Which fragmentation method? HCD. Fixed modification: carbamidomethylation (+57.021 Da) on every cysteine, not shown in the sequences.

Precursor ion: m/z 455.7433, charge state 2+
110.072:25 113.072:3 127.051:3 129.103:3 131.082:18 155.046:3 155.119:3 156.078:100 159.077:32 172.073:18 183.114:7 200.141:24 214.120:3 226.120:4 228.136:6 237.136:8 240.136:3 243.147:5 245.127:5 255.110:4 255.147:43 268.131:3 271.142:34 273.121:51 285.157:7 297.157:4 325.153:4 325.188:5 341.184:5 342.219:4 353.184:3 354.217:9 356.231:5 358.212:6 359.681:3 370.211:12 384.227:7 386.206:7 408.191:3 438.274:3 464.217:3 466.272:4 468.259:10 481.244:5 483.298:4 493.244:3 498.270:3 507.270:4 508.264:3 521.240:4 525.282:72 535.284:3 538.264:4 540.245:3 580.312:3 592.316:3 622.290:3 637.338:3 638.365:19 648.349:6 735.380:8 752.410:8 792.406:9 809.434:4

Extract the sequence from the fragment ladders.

The neutral mass calculated from the precursor m/z 455.7433 and charge 2+ is 909.472 Da.

y series (read from the C-terminus; start 19.018, water plus a proton):
y1 156.078: +137.060 = H
y2 255.147: +99.069 = V
y3 354.217: +99.070 = V
y4 468.259: +114.042 = N
y5 525.282: +57.023 = G
y6 638.365: +113.083 = L/I
y7 752.410: +114.045 = N
y8 809.434: +57.024 = G
Gap between the last y ion and the whole peptide (MH+): 101.05 = T

The b series is read from the N-terminus and starts from a proton (1.007):
b2 159.077: +158.070 = a gap consistent with A + S, or G + T
b3 273.121: +114.044 = N
b4 386.206: +113.085 = L/I

TGNLGNVVH is the matched peptide, and its calculated mass is 909.467 Da. Telling L from I takes more than these masses.

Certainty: firm
Annotation: 156.078 -> y(1), 525.282 -> y(5), 273.121 -> b(3), 255.147 -> y(2), 271.142 -> internal-GNV, 159.077 -> b(2), 110.072 -> H immonium, 200.141 -> internal-NL-CO, 638.365 -> y(6), 172.073 -> internal-GN, 131.082 -> a(2), 370.211 -> internal-GNVV, 468.259 -> y(4), 792.406 -> y(8)-NH3, 354.217 -> y(3), 237.136 -> y(2)-H2O, 752.410 -> y(7), 735.380 -> y(7)-NH3, 384.227 -> internal-LGNV, 285.157 -> internal-GNL, 386.206 -> b(4), 358.212 -> a(4), 228.136 -> internal-NL, 245.127 -> a(3), 809.434 -> y(8), 255.110 -> b(3)-H2O, 226.120 -> y(4)-NH3++, 214.120 -> internal-NV, 540.245 -> b(6)-NH3